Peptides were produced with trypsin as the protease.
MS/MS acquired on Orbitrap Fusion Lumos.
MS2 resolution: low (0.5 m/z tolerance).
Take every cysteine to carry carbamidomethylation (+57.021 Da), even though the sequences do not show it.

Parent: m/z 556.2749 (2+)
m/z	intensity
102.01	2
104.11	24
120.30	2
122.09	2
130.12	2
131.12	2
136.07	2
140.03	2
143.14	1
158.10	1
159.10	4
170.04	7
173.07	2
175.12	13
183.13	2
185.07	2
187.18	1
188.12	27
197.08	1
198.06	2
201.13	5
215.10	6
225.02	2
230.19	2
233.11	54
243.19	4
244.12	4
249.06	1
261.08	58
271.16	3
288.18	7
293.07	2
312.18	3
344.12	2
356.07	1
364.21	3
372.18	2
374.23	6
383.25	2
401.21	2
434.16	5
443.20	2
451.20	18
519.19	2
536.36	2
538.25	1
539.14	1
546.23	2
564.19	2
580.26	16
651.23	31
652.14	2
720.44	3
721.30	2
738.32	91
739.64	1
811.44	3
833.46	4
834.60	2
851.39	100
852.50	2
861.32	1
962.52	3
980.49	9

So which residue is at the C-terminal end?
R = arginine.

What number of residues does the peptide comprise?
It contains 9 residues.

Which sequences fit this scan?
MELSAEYLR, 0.99

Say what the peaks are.
mz,ion
136.07,imm(Y)
175.12,y1
233.11,a2
243.19,b2-H2O
261.08,b2
271.16,y2-NH3
288.18,y2
374.23,b3
434.16,y3-NH3
443.20,b4-H2O
451.20,y3
580.26,y4
651.23,y5
652.14,y5 iso1
720.44,y6-H2O
738.32,y6
833.46,y7-H2O
834.60,y7-H2O iso1
851.39,y7
852.50,y7 iso1
962.52,y8-H2O
980.49,y8

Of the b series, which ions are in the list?
b2 and b3.